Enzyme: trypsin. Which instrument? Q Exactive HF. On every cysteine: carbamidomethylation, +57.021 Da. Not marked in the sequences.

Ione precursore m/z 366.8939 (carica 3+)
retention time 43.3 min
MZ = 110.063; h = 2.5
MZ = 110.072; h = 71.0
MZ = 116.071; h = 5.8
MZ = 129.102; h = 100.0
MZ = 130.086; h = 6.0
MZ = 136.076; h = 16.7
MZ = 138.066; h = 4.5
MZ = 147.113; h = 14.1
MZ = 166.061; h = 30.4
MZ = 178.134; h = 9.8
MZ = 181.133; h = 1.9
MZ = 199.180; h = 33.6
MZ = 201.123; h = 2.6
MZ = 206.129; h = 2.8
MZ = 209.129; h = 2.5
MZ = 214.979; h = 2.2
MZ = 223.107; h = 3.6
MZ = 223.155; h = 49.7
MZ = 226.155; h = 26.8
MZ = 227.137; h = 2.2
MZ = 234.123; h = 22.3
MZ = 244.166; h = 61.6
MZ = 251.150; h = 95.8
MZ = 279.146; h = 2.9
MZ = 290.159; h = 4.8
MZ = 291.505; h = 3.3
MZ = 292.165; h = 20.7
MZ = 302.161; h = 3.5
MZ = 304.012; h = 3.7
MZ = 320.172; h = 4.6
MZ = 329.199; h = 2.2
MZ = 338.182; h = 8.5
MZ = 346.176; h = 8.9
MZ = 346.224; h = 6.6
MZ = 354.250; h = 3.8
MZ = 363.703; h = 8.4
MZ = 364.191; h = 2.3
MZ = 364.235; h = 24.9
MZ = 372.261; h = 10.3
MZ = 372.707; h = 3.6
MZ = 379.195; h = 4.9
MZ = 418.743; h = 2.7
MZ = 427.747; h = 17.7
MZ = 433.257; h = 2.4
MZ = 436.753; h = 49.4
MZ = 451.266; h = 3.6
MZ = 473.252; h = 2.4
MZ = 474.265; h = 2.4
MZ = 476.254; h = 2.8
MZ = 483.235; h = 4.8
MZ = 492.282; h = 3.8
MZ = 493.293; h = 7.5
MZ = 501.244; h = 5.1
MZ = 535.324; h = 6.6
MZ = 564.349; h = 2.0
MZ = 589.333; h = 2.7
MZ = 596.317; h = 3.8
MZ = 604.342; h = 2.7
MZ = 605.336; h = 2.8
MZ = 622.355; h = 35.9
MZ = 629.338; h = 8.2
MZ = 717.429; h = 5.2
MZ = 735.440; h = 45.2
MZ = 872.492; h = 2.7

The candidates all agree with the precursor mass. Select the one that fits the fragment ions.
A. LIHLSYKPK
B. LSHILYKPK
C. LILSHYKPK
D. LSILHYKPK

Best fit: A

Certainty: confident
Peak identities: 147.11 is y1, 244.17 is y2, 372.26 is y3, 535.32 is y4, 622.36 is y5, 735.44 is y6, 872.49 is y7, 436.75 is y7(2+), 291.51 is y7(3+), 493.29 is y8(2+), 329.20 is y8(3+), 364.24 is b3, 564.35 is b5, 129.10 is y1-H2O, 130.09 is y1-NH3, 226.16 is y2-H2O, 227.14 is y2-NH3, 354.25 is y3-H2O, 604.34 is y5-H2O, 717.43 is y6-H2O, 427.75 is y7-H2O(2+), 346.22 is b3-H2O, 199.18 is a2, 201.12 is internal LS, 223.16 is internal IH-CO, 251.15 is internal IH, 292.17 is internal YK, 320.17 is internal HLS-H2O, 338.18 is internal HLS, 379.20 is internal SYK, 451.27 is internal IHLS, 476.25 is internal SYKP, 492.28 is internal LSYK, 501.24 is internal HLSY, 110.07 is imm. H, 136.08 is imm. Y